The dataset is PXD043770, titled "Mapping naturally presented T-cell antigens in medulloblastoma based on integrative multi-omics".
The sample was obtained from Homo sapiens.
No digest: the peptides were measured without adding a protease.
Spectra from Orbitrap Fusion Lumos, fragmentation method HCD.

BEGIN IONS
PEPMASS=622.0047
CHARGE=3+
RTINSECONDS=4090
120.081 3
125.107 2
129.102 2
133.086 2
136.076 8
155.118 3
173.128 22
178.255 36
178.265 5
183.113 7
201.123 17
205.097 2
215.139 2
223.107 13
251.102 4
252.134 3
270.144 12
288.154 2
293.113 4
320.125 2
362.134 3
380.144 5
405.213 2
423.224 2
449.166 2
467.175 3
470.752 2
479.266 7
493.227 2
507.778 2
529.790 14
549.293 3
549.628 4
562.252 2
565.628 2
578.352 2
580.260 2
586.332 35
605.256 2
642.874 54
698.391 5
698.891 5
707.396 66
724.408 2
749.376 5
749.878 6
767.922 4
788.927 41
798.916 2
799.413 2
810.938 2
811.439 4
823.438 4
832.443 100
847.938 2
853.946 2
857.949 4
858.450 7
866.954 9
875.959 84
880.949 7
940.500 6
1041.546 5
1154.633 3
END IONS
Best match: LSSYEIITPWRLTRE
Probability correct: 0.99
Close rivals: nothing close
Mods: none
Calculated mass: 1862.9890 Da
Error: +1.7 ppm
Explained intensity: 81%
Bonds covered: 9 of 14
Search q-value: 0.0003
Measured neutral mass: 1862.992 Da
Stretches of unproven order: P9-L12, T13-E15
Peaks accounted for:
405.213 → y(3)
479.266 → y(7)^2
529.790 → y(8)^2
586.332 → y(9)^2
642.874 → y(10)^2
707.396 → y(11)^2
788.927 → y(12)^2
832.443 → y(13)^2
875.959 → y(14)^2
201.123 → b(2)
288.154 → b(3)
580.260 → b(5)
940.500 → y(7)-NH3
470.752 → y(7)-NH3^2
1041.546 → y(8)-NH3
1154.633 → y(9)-NH3
698.391 → y(11)-H2O^2
823.438 → y(13)-H2O^2
866.954 → y(14)-H2O^2
183.113 → b(2)-H2O
270.144 → b(3)-H2O
562.252 → b(5)-H2O
173.128 → a(2)
215.139 → internal IT
223.107 → internal SY-CO
251.102 → internal SY
293.113 → internal YE
362.134 → internal SYE-H2O
380.144 → internal SYE
467.175 → internal SSYE
493.227 → internal SYEI
136.076 → imm(Y)
698.891 → y(11)-H2O^2 M+1